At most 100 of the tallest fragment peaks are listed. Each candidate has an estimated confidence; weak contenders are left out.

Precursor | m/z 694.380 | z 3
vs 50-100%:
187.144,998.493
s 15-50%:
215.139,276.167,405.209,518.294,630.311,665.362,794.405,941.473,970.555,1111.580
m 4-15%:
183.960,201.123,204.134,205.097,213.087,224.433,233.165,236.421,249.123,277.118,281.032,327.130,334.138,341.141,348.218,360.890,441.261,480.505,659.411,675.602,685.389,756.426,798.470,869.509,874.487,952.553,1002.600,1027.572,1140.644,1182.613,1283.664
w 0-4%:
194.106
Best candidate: TLIDKNITALGFEFIETR (prob. 0.99)
Mods: none
Monoisotopic mass: 2080.1205 Da
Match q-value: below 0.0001
Protein match: alanine dehydrogenase (CT0650, Q8KEN6)
Observed mass: 2080.118 Da
Assignments: 276.167 y2, 405.209 y3, 518.294 y4, 665.362 y5, 794.405 y6, 941.473 y7, 998.493 y8, 1111.580 y9, 1182.613 y10, 1283.664 y11, 215.139 b2, 685.389 b6, 798.470 b7, 970.555 b9, 194.106 y3-H2O++, 441.261 b8-H2O++, 952.553 b9-H2O, 187.144 a2, 205.097 int GF, 249.123 int FE-CO, 277.118 int FE, 334.138 int GFE

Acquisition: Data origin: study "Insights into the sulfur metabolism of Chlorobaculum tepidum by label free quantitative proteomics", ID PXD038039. Organism of origin: Chlorobaculum tepidum TLS. Peptides were produced with trypsin as the protease. Method used for fragmentation: HCD.